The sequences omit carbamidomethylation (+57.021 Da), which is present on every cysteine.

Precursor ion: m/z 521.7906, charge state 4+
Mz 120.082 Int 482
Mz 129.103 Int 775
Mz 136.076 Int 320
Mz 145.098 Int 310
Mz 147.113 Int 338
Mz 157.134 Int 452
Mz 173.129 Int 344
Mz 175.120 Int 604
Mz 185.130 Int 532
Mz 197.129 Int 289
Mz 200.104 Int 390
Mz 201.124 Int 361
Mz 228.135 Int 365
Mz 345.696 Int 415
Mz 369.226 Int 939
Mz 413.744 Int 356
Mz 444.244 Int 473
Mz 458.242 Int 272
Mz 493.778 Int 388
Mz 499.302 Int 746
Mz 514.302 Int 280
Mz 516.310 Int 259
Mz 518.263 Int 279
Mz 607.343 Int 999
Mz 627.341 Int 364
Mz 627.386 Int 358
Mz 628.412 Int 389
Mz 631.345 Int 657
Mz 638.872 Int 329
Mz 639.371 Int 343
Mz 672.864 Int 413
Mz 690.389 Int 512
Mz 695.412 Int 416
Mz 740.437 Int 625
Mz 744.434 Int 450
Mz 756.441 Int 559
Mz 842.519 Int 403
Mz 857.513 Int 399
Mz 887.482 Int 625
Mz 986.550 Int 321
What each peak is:
* 175.120 = y1
* 499.302 = y4
* 756.441 = y6
* 887.482 = y7
* 444.244 = y7(2+)
* 986.550 = y8
* 493.778 = y8(2+)
* 607.343 = y11(2+)
* 672.864 = y12(2+)
* 740.437 = b6
* 228.135 = int(GAV)
Peptide candidates:
- KLQEQLMGAVVMEKPNIR | confident
Formula: C90H158N26O26S2
Theoretical neutral mass: 2083.1282 Da
Precursor mass error: +2.4 ppm
Share of listed intensity explained: 34%
Protein: Vacuolar protein sorting-associated protein 4A (VPS4A, Q9UN37)
Position in protein: 108-125
Organism: Homo sapiens
Residues the ladder does not order: K1-L6, G8-V10, E13-K14, P15-I17

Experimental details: The specimen is from Homo sapiens. The protein sample was treated with trypsin for digestion. The fragments were produced by HCD.